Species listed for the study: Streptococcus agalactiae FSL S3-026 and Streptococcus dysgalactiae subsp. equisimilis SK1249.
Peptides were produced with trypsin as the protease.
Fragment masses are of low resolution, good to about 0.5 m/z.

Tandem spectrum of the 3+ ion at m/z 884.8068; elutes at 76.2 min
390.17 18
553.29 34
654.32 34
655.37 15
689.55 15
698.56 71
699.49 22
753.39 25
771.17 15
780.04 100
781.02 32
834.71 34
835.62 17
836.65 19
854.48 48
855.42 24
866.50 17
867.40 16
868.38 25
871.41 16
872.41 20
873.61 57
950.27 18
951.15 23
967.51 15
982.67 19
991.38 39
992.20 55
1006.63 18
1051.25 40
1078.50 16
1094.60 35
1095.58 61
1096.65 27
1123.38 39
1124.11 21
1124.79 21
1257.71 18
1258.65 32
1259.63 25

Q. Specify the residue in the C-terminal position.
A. Lysine (K)

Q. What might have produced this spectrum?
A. INNIADINLIYPETTLTVTYDQK [probable]

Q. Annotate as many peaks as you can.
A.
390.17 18 y(3)
553.29 34 y(4)
654.32 34 y(5)
655.37 15 y(5) iso1
689.55 15 y(12)-H2O(2+)
698.56 71 y(12)(2+)
699.49 22 ?
753.39 25 y(6)
771.17 15 ?
780.04 100 y(13)(2+)
781.02 32 ?
834.71 34 b(15)-H2O(2+)
835.62 17 ?
836.65 19 y(14)(2+)
854.48 48 y(7)
855.42 24 y(7) iso1
866.50 17 ?
867.40 16 ?
868.38 25 b(8)
871.41 16 ?
872.41 20 ?
873.61 57 ?
950.27 18 y(16)(2+)
951.15 23 ?
967.51 15 y(8)
982.67 19 ?
991.38 39 ?
992.20 55 ?
1006.63 18 y(17)(2+)
1051.25 40 ?
1078.50 16 ?
1094.60 35 b(10)
1095.58 61 ?
1096.65 27 ?
1123.38 39 b(20)-H2O(2+)
1124.11 21 ?
1124.79 21 ?
1257.71 18 b(11)
1258.65 32 ?
1259.63 25 ?

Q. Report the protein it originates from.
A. Sip (sip, B5G543, Streptococcus agalactiae), residues 78 to 100 (not unique: other genes encoding it, 3).

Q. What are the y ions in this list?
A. y3, y4, y5, y6, y7, y8, y12, y13, y14, y16 and y17.

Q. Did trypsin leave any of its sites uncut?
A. The peptide contains none.

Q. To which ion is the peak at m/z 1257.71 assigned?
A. m/z: 1257.71 | Ion: b(11) | Description: the first 11 residues (INNIADINLIY), charge 1+